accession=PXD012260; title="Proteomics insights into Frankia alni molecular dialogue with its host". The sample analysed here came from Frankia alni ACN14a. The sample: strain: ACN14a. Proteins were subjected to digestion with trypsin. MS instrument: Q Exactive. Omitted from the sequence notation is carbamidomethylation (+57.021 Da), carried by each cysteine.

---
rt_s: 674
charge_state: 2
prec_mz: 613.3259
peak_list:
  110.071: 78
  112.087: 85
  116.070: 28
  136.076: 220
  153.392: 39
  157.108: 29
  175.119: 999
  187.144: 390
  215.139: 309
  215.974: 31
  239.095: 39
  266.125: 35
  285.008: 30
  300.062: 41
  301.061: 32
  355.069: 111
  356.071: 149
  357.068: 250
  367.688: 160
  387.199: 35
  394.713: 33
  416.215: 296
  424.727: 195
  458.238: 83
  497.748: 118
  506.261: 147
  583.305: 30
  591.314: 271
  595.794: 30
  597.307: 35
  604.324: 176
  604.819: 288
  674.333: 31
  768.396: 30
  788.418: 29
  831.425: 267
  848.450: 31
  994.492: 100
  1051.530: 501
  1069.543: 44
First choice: TIYPHRAPDR, 99%
Modified residues: none | Elemental formula: C54H84N18O15 | Monoisotopic mass: 1224.6364 Da | Precursor error: +0.7 ppm | Intensity explained: 78% | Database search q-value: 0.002 | Protein: Hydrolase (FRAAL2243, Q0RNJ6) | Position in protein: 89-98 | Protein's organism: Frankia alni
Fragment ions:
y1: 175.119
y3: 387.199
y4: 458.238
y7: 848.450
y7++: 424.727
y8++: 506.261
b2: 215.139
b9: 1051.530
y1-H2O: 157.108
y5-NH3: 597.307
y6-NH3++: 367.688
y7-NH3: 831.425
y7-NH3++: 416.215
y8-NH3: 994.492
y8-NH3++: 497.748
a2: 187.144
p-H2O++: 604.324
p-NH3++: 604.819
internal PHRAPD: 674.333
H immonium: 110.071
R-NH3 immonium: 112.087
Y immonium: 136.076